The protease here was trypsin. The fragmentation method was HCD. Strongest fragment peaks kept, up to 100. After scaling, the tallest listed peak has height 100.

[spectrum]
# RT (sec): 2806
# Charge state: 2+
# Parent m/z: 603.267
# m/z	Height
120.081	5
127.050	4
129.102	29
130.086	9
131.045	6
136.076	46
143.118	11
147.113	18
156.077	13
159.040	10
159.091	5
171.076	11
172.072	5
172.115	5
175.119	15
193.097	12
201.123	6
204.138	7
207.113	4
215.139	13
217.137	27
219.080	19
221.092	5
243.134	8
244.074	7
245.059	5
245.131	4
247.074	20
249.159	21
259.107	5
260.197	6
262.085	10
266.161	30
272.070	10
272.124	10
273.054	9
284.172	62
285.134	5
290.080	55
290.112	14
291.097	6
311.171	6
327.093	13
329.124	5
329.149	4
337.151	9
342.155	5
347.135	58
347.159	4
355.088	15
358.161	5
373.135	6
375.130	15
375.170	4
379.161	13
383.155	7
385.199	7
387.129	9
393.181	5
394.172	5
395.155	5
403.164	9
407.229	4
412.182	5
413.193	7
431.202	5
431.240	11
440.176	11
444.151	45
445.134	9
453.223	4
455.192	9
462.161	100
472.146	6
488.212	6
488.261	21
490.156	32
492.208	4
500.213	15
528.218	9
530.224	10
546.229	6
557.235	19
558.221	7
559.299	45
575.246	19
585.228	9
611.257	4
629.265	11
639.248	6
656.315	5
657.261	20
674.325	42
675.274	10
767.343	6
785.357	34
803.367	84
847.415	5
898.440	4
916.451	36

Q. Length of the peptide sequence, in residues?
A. 10 residues.

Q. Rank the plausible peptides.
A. (carb)-DMIEDAGFHK
ID confidence: near certain

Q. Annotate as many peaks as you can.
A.
imm. F: 120.081
y1-H2O: 129.102
y1-NH3: 130.086
a1: 131.045
y1: 147.113
b1: 159.040
a2: 262.085
y2-H2O: 266.161
b2-H2O: 272.070
y2: 284.172
b2: 290.080
y6-NH3²⁺: 329.149
GFH internal: 342.155
IED internal: 358.161
EDAG internal: 373.135
a3: 375.170
y7-H2O²⁺: 393.181
b3: 403.164
AGFH internal: 413.193
y3: 431.240
y4: 488.261
y5: 559.299
y6-H2O: 656.315
y6: 674.325
y7-H2O: 785.357
y7: 803.367
y8-H2O: 898.440
y8: 916.451